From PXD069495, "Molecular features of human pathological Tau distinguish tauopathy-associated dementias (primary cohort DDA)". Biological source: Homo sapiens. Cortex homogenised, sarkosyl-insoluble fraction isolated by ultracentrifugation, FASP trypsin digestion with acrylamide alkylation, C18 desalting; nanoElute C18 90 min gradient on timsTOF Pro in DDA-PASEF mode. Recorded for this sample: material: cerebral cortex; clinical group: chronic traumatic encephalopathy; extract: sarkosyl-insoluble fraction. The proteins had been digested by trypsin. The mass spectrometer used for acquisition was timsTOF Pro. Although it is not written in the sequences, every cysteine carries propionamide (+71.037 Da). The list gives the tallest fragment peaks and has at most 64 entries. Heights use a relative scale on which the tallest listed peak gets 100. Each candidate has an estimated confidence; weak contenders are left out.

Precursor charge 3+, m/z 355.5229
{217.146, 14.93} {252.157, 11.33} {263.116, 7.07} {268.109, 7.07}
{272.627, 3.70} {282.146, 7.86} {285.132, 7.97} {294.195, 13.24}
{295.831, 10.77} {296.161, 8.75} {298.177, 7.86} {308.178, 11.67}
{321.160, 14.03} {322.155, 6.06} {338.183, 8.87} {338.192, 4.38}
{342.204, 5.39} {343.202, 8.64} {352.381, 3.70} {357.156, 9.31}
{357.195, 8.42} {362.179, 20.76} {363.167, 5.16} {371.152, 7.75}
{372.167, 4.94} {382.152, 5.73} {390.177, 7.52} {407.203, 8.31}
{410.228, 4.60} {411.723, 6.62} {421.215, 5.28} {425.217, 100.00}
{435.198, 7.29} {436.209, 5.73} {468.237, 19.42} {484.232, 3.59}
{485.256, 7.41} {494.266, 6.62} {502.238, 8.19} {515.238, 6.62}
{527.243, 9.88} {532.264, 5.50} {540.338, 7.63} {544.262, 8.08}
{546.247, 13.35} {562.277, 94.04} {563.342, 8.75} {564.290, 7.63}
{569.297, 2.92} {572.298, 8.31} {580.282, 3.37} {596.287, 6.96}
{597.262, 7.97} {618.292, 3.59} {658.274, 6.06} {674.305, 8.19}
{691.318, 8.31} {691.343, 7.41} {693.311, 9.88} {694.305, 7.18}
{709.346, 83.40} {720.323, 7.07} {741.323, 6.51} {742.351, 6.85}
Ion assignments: 338.183 y2, 425.217 y3, 562.277 y4, 709.346 y5, 411.723 y6²⁺, 321.160 y2-NH3, 407.203 y3-H2O, 544.262 y4-H2O, 691.343 y5-H2O, 372.167 int FHS, 485.256 int LFHS
Proposed sequence: IELFHSYR
Conf.: very high, 99%
PTMs: none; Elemental formula: C50H73N13O13; Precursor error: +1.7 ppm; Share of listed intensity explained: 45%; Source protein: Tyrosine-protein phosphatase non-receptor type 9 (PTPN9, P43378); Residues: 62-69; Organism: Homo sapiens; Peptide ends: one end was not made by the enzyme; Order not fixed by the main ion series: I1-E2, Y7-R8